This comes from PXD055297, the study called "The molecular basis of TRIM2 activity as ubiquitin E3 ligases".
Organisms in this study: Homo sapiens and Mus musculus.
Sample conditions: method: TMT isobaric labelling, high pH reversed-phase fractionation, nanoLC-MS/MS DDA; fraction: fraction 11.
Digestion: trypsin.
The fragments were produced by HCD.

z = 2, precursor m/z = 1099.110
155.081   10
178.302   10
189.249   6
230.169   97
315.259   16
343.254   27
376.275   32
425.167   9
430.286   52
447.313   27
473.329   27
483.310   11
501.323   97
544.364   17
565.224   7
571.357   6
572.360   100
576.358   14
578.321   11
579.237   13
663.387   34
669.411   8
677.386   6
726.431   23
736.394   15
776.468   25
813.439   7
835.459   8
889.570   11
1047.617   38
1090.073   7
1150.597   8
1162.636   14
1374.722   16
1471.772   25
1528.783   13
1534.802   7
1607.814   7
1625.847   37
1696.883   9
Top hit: (tmt)-LSAAPGPPDDGTLLSEAK(tmt)
Match probability: 0.99
Explained intensity: 92%; Bonds covered: 15 of 17; Measured neutral mass: 2196.205 Da; Order not shown by the fragments: P8-D9, G11-T12
Peak annotations:
  155.081 int(PG)
  230.169 whole tag
  315.259 a1
  343.254 b1
  376.275 y1
  425.167 int(PPDD)
  430.286 b2
  447.313 y2
  473.329 a3
  483.310 b3-H2O
  501.323 b3
  544.364 a4
  572.360 b4
  576.358 y3
  579.237 int(PGPPDD)
  663.387 y4
  669.411 b5
  726.431 b6
  736.394 y12 2+
  776.468 y5
  813.439 y14 2+
  889.570 y6
  1047.617 y8
  1150.597 b10
  1162.636 y9
  1374.722 y11
  1471.772 y12
  1528.783 y13
  1534.802 b14
  1625.847 y14
  1696.883 y15